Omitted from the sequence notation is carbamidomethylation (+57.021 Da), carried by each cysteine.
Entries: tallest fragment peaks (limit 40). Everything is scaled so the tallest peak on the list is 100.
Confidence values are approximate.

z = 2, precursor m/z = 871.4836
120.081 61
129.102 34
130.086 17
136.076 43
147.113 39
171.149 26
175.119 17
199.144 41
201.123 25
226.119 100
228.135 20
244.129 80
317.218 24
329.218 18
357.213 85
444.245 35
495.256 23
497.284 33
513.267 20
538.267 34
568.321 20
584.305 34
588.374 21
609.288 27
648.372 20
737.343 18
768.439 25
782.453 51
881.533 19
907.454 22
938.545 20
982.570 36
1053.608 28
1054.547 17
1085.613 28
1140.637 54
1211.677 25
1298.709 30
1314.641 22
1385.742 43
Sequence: (+43.01)-SLLSSASATVGHGLTAVK
Confidence: 90%
Not ruled out: -
Elemental formula: C74H128N22O26 | Error: +9.0 ppm | Bonds covered: 11 of 17
Identified fragments: 147.113 (y(1)), 317.218 (y(3)), 588.374 (y(6)), 782.453 (y(8)), 982.570 (y(10)), 1053.608 (y(11)), 1140.637 (y(12)), 1211.677 (y(13)), 1298.709 (y(14)), 1385.742 (y(15)), 244.129 (b(2)), 357.213 (b(3)), 444.245 (b(4)), 129.102 (y(1)-H2O), 130.086 (y(1)-NH3), 226.119 (b(2)-H2O), 513.267 (b(5)-H2O), 584.305 (b(6)-H2O), 329.218 (a(3)), 201.123 (int LS)

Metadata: Material from Homo sapiens was analysed. Conditions of this sample: material: cell line; strain: KURAMOCHI. Protease used: trypsin. Fragmentation: HCD.